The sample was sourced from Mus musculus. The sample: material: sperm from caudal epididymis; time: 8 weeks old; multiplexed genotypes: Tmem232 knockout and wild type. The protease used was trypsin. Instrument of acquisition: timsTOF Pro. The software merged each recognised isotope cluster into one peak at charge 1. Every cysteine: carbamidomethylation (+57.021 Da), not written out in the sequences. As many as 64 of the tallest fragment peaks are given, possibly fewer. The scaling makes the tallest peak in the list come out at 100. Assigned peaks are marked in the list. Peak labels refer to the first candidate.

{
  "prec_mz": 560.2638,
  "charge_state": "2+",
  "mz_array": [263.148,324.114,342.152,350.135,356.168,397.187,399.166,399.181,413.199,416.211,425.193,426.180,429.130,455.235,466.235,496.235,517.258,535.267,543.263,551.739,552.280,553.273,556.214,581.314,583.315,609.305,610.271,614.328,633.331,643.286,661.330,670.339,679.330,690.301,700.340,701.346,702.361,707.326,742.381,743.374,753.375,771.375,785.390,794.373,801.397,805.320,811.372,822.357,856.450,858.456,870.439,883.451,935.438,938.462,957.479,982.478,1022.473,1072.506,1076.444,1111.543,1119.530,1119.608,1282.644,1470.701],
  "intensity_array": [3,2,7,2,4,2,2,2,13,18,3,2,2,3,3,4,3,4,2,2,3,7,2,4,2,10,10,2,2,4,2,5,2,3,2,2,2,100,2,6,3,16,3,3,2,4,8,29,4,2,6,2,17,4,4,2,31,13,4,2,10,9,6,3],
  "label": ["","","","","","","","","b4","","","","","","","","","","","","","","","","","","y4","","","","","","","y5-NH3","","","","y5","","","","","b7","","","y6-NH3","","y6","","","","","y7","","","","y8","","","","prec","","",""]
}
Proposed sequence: PSIDPFQCR
Estimated confidence: 0.99
PTMs: only the fixed ones
Monoisotopic mass: 1118.5179 Da
Error: -4.3 ppm
Matched intensity: 50%
Bonds covered: 6 of 8
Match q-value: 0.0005
Precursor neutral mass: 1118.513 Da
Residues the ladder does not order: F6-Q7, C8-R9